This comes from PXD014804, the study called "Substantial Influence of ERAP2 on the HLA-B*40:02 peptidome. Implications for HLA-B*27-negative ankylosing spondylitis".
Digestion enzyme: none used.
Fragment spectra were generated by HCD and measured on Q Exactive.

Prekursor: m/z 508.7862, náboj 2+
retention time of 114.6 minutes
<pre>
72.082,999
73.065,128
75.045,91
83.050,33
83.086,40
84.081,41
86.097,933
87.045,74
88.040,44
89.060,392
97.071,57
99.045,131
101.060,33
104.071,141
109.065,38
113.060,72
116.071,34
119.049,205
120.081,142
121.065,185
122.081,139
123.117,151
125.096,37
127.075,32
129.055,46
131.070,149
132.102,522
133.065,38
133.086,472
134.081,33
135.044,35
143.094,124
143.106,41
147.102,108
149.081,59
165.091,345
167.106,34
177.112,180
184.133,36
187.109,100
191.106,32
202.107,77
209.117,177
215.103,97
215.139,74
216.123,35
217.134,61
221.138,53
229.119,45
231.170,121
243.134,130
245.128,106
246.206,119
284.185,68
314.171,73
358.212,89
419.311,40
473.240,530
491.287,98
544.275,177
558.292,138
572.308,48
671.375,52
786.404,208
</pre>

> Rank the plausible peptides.
LEAPFLDVL
Conf.: almost certain, 99%

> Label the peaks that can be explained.
| m/z | ion |
|---|---|
| 72.082 | imm(V) |
| 86.097 | imm(L/I) |
| 88.040 | imm(D) |
| 120.081 | imm(F) |
| 132.102 | y1 |
| 215.139 | a2 |
| 231.170 | y2 |
| 243.134 | b2 |
| 314.171 | b3 |
| 358.212 | int(PFL) |
| 473.240 | int(PFLD) |
| 558.292 | b5 |
| 572.308 | int(PFLDV) |
| 671.375 | b6 |
| 786.404 | b7 |